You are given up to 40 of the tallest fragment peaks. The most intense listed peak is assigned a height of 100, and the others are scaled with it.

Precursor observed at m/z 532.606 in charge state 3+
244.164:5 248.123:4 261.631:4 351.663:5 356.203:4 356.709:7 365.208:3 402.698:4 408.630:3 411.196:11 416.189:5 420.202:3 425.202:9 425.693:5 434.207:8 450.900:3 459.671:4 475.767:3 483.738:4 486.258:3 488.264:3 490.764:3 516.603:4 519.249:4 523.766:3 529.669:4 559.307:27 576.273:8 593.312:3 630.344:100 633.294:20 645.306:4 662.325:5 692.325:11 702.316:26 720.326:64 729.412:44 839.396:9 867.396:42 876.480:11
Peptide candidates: {"SRTSSGGSFVATDVPK": "almost certain, 99%"}
Modifications: none
Calculated monoisotopic mass: 1594.7951 Da
Matched intensity: 76%
Bonds covered: 8 of 15
Protein: Calcium-activated chloride channel regulator 1 (CLCA1, F1MGZ5)
Species: Bos taurus
Precursor neutral mass: 1594.796 Da
Order not shown by the fragments: S1-S5, T12-V14, P15-K16
Fragment assignments:
- 244.164: y2
- 559.307: y5
- 630.344: y6
- 729.412: y7
- 365.208: y7(2+)
- 876.480: y8
- 519.249: b5
- 576.273: b6
- 633.294: b7
- 720.326: b8
- 867.396: b9
- 483.738: b10(2+)
- 356.203: y7-18(2+)
- 702.316: b8-18
- 351.663: b8-18(2+)
- 839.396: a9

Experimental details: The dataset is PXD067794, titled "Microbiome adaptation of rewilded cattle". This sample is of Bos taurus origin. Conditions of this sample: material: feces; setting: rewilded free-ranging herd, forest and coastal foraging; extract: microbial cell protein, in-gel tryptic digest. Digestion enzyme: trypsin. Acquired on timsTOF Pro.